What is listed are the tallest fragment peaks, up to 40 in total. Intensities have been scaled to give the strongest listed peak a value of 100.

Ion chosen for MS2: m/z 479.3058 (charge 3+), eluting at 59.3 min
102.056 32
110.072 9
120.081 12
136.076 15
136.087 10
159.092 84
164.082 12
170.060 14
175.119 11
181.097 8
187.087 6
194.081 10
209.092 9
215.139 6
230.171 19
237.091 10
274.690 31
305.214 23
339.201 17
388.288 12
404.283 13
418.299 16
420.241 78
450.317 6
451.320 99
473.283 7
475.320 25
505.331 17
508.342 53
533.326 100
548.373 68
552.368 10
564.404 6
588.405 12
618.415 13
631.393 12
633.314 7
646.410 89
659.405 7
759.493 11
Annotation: 451.320 = y1 +K(tmtpro); 548.373 = y2 +P; 274.690 = y2^2; 420.241 = b1 +(tmtpro)-D; 533.326 = b2 +I; 646.410 = b3 +I; 759.493 = b4 +I; 659.405 = y3-18; 505.331 = a2; 618.415 = a3; 102.056 = immonium E; 305.214 = whole tag
Candidate: (tmtpro)-DIIIEPK(tmtpro)
Confidence in the match: very high
Mods: a TMTpro tag on the N-terminus and a TMTpro tag on K7
Chemical formula: C54[13C]14H116N10[15N]4O18
Calculated mass: 1434.8943 Da
Bond coverage: 6 of 6
Observed mass: 1434.896 Da

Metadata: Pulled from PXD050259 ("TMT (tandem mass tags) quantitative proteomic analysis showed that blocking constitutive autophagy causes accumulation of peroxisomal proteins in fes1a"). The material is from Arabidopsis thaliana. Experimental condition: material: seedlings; medium: MS solid medium. Protease used: trypsin. How were the spectra acquired? On Q Exactive HF, using HCD.